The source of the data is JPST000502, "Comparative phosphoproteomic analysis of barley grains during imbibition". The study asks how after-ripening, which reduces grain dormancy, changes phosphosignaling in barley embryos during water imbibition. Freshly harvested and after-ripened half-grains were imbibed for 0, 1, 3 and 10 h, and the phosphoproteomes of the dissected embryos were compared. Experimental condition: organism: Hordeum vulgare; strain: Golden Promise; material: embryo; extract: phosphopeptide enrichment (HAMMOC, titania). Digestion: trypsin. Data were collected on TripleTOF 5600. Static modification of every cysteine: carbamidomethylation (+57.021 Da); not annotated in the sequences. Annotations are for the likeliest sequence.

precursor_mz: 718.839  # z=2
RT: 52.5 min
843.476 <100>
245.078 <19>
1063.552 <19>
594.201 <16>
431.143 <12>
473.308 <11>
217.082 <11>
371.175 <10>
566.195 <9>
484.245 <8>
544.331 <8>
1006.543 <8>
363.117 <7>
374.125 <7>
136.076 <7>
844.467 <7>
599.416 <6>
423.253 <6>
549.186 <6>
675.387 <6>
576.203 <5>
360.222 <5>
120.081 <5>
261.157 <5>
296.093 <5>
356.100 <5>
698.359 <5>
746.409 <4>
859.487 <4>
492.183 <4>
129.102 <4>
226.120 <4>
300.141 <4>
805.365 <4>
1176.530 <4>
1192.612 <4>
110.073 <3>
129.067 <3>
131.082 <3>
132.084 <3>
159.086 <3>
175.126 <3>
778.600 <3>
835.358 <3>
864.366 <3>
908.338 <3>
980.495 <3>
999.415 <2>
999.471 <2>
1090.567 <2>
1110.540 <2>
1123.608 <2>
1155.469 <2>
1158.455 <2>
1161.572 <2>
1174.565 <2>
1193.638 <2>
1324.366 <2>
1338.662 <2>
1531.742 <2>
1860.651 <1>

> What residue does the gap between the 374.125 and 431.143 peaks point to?
The distance between the peaks is 57.018, which fits the residue mass of glycine (G), 57.021.

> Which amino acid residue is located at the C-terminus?
That is lysine (K).

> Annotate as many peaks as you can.
- y2, 261.157
- y3, 360.222
- y4, 473.308
- y6, 675.387
- y8, 843.476
- y9, 1006.543
- y10, 1063.552
- y11, 1192.612
- b2, 245.078
- b3, 374.125
- b4, 431.143
- b5, 594.201
- b11, 1176.530
- y1-H2O, 129.102
- b5-H2O, 576.203
- a2, 217.082
- PAM internal, 300.141
- PAMA internal, 371.175
- Y immonium, 136.076

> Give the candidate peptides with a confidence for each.
DEEGYPAMALVNK
ID confidence: very strong, 99%

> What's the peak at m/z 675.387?
The peak at m/z 675.387 is assigned to y6, which represents the last 6 residues (MALVNK), charge 1+.

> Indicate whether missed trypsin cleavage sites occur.
None.

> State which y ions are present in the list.
y2, y3, y4, y6, y8, y9, y10 and y11.

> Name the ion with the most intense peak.
The signal at m/z 843.476 corresponds to y8, namely the last 8 residues (PAMALVNK), charge 1+.